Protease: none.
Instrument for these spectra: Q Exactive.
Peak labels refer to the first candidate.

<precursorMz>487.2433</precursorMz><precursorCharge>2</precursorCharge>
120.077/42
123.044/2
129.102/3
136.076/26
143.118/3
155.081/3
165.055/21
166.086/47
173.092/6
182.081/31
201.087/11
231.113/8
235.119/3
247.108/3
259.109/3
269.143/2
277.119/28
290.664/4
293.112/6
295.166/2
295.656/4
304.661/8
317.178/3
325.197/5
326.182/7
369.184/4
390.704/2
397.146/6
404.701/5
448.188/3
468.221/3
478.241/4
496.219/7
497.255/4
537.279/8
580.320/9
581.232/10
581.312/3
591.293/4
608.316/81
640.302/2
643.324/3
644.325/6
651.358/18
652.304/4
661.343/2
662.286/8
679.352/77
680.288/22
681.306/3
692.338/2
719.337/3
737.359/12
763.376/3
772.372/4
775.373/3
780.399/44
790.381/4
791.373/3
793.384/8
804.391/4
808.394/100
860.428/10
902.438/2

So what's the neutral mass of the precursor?
Result 972.472 Da; calc: (m/z − 1.00728) × 2.

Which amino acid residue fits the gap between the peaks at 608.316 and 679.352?
They sit 71.036 apart, and that matches alanine (A) (residue mass 71.037).

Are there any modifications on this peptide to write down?
No, none.

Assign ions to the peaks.
b8 = 808.394, b6 = 608.316, b7 = 679.352, y1 = 166.086, a8 = 780.399, y2-H2O = 277.119, a7 = 651.358, internal-EA = 201.087, a6 = 580.320, internal-PRGPE = 537.279, b6 2+ = 304.661, internal-EA-CO = 173.092, b8 2+ = 404.701, b3 = 325.197, b8-H2O = 790.381, b6-NH3 = 591.293, b6-H2O 2+ = 295.656, b8-NH3 = 791.373, internal-GP = 155.081, b7-H2O = 661.343, y8 = 902.438

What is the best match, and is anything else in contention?
APRGPEAEF, 99%